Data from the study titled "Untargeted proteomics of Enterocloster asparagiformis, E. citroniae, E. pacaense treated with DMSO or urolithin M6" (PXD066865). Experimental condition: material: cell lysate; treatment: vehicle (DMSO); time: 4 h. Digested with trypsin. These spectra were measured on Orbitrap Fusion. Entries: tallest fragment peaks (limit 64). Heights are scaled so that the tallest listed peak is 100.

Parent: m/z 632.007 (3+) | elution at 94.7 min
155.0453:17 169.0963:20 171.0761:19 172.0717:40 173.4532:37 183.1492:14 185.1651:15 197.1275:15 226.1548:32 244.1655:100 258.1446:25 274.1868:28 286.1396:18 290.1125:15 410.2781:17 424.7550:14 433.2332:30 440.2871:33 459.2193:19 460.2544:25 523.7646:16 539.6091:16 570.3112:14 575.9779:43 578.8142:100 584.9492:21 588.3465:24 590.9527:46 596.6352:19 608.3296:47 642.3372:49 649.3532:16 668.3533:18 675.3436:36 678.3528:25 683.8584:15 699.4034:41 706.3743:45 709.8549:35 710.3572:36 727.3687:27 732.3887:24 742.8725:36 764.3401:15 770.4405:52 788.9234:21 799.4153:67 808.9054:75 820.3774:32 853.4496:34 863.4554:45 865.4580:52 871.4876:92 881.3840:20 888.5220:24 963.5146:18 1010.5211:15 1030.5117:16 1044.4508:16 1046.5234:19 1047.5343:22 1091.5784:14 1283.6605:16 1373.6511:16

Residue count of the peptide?
Number of residues: 16.

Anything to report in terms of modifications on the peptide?
The answer is no.

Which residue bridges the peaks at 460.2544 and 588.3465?
Delta = 128.0921; match: lysine (K) (residue mass 128.0950).

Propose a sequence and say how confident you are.
APKLETYQDFLKGEVR
Chance of being right: 99%

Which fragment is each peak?
169.0963,b2
197.1275,b4-NH3++
274.1868,y2
410.2781,b4
424.7550,y7++
460.2544,y4
523.7646,b9++
575.9779,y14+++
588.3465,y5
608.3296,y15+++
678.3528,y11++
742.8725,y12++
799.4153,y13++
863.4554,y14++
963.5146,y8
1046.5234,b9
1047.5343,b9 13C
1091.5784,y9